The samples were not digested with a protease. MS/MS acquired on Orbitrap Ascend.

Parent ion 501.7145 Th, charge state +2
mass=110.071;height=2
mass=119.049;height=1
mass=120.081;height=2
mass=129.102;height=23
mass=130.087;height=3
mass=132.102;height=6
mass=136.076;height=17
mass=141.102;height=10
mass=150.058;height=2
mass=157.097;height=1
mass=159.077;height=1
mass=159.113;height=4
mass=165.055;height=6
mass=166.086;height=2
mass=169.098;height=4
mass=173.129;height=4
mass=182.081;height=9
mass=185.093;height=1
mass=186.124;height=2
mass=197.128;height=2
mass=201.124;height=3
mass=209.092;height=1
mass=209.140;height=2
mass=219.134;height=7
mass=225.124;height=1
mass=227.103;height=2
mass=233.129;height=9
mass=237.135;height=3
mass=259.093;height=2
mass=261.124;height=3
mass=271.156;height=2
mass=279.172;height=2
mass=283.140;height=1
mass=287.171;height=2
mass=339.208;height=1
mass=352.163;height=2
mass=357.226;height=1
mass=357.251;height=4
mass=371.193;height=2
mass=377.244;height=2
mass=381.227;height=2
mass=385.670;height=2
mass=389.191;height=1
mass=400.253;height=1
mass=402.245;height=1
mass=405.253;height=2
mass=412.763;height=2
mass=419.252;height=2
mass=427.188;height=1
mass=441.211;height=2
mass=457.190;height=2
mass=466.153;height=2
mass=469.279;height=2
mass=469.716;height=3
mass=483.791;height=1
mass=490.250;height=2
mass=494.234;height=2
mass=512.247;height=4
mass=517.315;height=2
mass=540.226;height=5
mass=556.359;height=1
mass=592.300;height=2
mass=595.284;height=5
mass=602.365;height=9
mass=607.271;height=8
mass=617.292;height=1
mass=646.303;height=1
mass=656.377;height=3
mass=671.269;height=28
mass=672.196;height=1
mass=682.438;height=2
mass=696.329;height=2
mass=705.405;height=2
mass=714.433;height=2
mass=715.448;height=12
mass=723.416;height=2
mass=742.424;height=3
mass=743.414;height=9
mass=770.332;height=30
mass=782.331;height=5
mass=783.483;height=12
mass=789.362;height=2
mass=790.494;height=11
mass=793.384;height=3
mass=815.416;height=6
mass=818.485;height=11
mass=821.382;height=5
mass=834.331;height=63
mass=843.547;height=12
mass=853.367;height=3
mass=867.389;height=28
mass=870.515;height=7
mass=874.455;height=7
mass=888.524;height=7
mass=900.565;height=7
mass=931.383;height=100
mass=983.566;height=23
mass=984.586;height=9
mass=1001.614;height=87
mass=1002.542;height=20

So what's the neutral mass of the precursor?
1001.414 Da, the result of (m/z minus 1.00728) times 2.

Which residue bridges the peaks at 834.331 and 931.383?
Subtraction gives 97.052, which matches the residue mass of proline (P) (97.053).

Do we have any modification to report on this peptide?
Yes, the following: oxidation on M7.

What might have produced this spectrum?
APYMRSM[Oxidation]M, very likely

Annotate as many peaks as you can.
* 136.076 = Imm-Y
* 141.102 = a2
* 150.058 = y1
* 169.098 = b2
* 427.188 = b7^2+
* 457.190 = y7-18^2+
* 469.716 = precursor-64^2+
* 540.226 = y4
* 607.271 = y5-64
* 671.269 = y5
* 770.332 = y6-64
* 782.331 = internal PYMRSM[Oxidation]
* 834.331 = y6
* 853.367 = b7
* 867.389 = y7-64
* 931.383 = y7

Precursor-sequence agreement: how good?
m/z calculated: 501.7139. Resulting error: +1.2 ppm.

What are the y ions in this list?
y1, y4, y5, y6 and y7.

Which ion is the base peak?
m/z 931.383 = y7; the last 7 residues (PYMRSMM), charge 1+.